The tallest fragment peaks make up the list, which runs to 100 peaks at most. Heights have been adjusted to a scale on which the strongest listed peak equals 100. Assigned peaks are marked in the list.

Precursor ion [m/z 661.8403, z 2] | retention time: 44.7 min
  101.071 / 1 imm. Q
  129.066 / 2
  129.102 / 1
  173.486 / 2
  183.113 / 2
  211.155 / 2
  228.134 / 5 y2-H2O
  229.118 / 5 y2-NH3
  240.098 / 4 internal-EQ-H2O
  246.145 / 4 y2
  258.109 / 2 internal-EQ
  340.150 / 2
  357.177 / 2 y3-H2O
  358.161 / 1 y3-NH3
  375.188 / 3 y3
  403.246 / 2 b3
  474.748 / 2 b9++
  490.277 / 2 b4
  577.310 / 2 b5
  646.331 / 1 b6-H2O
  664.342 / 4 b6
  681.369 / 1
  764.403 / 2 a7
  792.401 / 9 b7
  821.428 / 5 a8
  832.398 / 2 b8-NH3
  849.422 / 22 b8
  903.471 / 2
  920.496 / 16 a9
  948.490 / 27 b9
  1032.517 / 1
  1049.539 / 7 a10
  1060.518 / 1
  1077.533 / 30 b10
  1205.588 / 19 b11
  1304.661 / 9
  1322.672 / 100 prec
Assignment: RVFSSSQGVEQV, 99%
Elemental formula: C56H91N17O20
Error: +2.6 ppm
Matched intensity: 92%
Cleavages seen: 9 of 11
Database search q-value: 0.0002
From protein: U6 snRNA-associated Sm-like protein LSm8 (LSM8, O95777)
Location: 44-55
Protein's organism: Homo sapiens
Order taken from the database: R1-F3

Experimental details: Biological source: Homo sapiens. Recorded for this sample: run type: fraction series; strain: SK-N-MC expressing HLA-A*02:01; material: cells; health: Ewing sarcoma; treatment: untreated; extract: HLA class I peptides (bb7.2 immunoprecipitation); fraction: 4. Peptides analyzed as is, no protease digest. Instrument of acquisition: Orbitrap Fusion.